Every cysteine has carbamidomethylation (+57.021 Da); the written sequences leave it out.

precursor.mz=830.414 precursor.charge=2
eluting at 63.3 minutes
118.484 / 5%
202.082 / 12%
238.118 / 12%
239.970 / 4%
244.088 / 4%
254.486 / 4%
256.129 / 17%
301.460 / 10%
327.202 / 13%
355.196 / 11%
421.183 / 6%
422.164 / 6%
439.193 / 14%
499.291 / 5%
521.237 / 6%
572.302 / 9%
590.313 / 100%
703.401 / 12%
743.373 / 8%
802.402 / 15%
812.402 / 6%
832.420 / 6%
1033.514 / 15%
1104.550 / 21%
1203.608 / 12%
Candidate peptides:
1. SNPSAVASNEIPGTSTK - 90%
Modifications: none
Monoisotopic mass: 1658.8111 Da
Bond coverage: 6 of 16
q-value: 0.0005
Stretches of unproven order: S1-N2, P3-A5, S8-E10, P12-K17
Labelled peaks:
| m/z | ion |
|---|---|
| 202.082 | b(2) |
| 238.118 | int(PSA-H2O) |
| 256.129 | int(PSA) |
| 355.196 | int(PSAV) |
| 439.193 | b(5)-H2O |
| 572.302 | y(6)-H2O |
| 590.313 | y(6) |
| 703.401 | y(7) |
| 1033.514 | y(10) |
| 1104.550 | y(11) |
| 1203.608 | y(12) |

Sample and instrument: The sample was prepared from Sus scrofa domesticus. The protein sample was treated with trypsin for digestion. Peptides were fragmented with HCD and the spectra were recorded on Q Exactive HF.